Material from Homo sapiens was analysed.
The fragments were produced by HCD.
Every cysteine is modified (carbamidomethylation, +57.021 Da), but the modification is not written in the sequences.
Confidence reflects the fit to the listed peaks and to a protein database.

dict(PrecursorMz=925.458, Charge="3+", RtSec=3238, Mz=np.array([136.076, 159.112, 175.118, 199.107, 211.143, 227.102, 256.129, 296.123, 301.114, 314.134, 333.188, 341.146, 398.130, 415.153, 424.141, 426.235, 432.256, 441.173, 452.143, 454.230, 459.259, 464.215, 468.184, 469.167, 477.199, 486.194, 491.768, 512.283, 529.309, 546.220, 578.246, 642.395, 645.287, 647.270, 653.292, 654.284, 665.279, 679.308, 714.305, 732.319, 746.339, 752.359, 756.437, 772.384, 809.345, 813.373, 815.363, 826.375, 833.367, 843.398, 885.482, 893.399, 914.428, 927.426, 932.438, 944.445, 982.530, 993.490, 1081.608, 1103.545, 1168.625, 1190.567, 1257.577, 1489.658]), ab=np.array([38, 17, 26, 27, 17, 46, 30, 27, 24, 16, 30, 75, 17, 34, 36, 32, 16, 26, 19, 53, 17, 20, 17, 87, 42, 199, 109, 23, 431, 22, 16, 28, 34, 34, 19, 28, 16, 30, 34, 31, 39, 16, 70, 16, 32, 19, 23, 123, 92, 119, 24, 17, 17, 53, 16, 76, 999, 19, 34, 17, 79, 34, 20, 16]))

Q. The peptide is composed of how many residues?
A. It contains 26 residues.

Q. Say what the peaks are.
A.
175.12,y1
333.19,y3
432.26,y4
529.31,y5
642.40,y6
756.44,y7
885.48,y8
982.53,y9
491.77,y9^2
1081.61,y10
1168.63,y11
301.11,b3
415.15,b4
486.19,b5
843.40,b8
944.45,b9
1257.58,b12
512.28,y5-17
398.13,b4-17
468.18,b5-18
469.17,b5-17
679.31,b7-17
826.38,b8-17
927.43,b9-17
1489.66,b14-18
199.11,internal TP
211.14,internal PL
227.10,internal PE
296.12,internal PSE-18
314.13,internal PSE
341.15,internal PEN
454.23,internal PENI
459.26,internal PLFT
477.20,internal PSEY
136.08,imm(Y)

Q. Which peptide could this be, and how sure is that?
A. ANDNAPLFTPSEYSVSVPENIPVGTR (99%)

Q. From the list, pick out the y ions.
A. y1, y3, y4, y5, y6, y7, y8, y9, y10 and y11.

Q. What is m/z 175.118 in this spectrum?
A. At m/z 175.118: y1, corresponding to the last residue (R), charge 1+.